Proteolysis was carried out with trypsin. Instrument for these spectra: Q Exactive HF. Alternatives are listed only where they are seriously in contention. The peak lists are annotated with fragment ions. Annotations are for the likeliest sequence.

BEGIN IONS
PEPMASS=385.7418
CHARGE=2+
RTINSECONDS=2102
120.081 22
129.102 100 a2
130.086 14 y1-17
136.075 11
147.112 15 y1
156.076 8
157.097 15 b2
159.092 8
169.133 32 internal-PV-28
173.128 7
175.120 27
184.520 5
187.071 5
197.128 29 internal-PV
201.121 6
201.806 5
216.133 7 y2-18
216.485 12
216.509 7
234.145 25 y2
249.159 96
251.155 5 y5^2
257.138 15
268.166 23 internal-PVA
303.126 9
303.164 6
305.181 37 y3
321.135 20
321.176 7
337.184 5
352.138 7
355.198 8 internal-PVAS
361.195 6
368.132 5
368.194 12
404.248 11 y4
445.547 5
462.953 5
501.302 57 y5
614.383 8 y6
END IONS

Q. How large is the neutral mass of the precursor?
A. 769.469 Da, where the mass equals 2 times (m/z − 1.00728).

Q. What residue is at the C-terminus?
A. Lysine, symbol K.

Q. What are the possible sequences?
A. GVIPVASK
Reliability: secure

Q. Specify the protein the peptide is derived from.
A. Hydrophobic surface binding protein A-domain-containing protein (ALT_0314, A0AAN6BRX2, Aspergillus lentulus), residues 55 to 62 (not unique: other genes encoding it, 1).